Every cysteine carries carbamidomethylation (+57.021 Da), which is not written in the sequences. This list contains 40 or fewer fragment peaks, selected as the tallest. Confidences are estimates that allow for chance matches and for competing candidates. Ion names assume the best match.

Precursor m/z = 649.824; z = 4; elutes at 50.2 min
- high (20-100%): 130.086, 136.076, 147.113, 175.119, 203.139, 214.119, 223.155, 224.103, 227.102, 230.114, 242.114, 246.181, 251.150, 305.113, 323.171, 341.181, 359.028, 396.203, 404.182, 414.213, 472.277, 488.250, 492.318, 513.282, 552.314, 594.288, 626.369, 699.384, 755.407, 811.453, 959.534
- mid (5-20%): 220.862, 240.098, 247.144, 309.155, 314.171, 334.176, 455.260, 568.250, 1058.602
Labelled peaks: y1-NH3 at 130.086, immonium Y at 136.076, y1 at 147.113, a2 at 223.155, y2 at 246.181, b2 at 251.150, b3-H2O at 396.203, b3 at 414.213, y4 at 472.277, b4 at 513.282, internal-PGFHE at 568.250, b5 at 626.369, b6 at 755.407, y7 at 811.453
Candidate: HLYVLEFSDNPGFHEPLEPEVK
Conf.: 0.90
Alternative assignments: none in contention
Mods: none
Chemical formula: C121H174N28O36
Theoretical neutral mass: 2595.2646 Da
Matched intensity: 39%
Bonds covered: 9 of 21
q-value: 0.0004
Protein: Carboxypeptidase N catalytic chain (CPN1, F6WZA8)
Residues: 59-80
Precursor neutral mass: 2595.267 Da

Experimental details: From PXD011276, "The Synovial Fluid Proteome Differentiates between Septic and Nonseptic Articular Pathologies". The sample derives from Equus caballus. Sample details: material: synovial fluid; health: osteochondrosis; extract: ProteoMiner low-abundance protein enrichment, on-bead tryptic digest. Proteins were digested with trypsin. Spectra were acquired on Q Exactive.